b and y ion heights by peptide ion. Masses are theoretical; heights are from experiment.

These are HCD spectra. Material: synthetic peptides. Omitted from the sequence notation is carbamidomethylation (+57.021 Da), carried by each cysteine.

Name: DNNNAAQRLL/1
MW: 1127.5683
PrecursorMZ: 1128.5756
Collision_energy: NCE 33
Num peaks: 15
230.08 3 b2
344.12 3 b3
401.29 4 y3
458.16 7 b4
529.20 19 b5
529.35 4 y4
600.24 7 b6
600.38 5 y5
671.42 7 y6
728.30 4 b7
785.46 4 y7
884.40 20 b8
899.51 4 y8
997.48 6 b9
1013.55 100 y9

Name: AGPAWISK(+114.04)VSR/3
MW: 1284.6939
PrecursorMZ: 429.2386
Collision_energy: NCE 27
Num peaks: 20
129.07 39 b2
175.12 17 y1
226.12 23 b3
262.15 52 y2
297.16 11 b4
302.18 9 y4++
345.70 34 y5++
361.22 77 y3
402.24 18 y6++
483.24 17 b5
495.28 20 y7++
556.30 6 b10++
579.32 61 y9++
596.32 10 b6
603.36 29 y4
607.84 23 y10++
690.39 100 y5
803.47 55 y6
989.55 33 y7
1060.59 12 y8

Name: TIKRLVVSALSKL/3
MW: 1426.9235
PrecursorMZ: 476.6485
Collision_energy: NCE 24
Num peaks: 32
132.10 32 y1
215.14 37 b2
250.17 1 b4++
260.20 16 y2
266.18 2 y5++
306.71 2 b5++
309.69 7 y6++
347.23 17 y3
356.25 33 b6++
359.23 6 y7++
405.78 48 b7++
449.30 12 b8++
460.31 24 y4
465.31 7 y9++
484.82 30 b9++
499.34 2 b4
531.35 17 y5
541.36 30 b10++
543.36 7 y10++
584.87 38 b11++
607.40 100 y11++
612.42 2 b5
618.38 45 y6
648.92 20 b12++
663.95 4 y12++
711.49 9 b6
717.45 16 y7
810.56 7 b7
897.59 2 b8
968.63 4 b9
1081.71 3 b10
1168.74 3 b11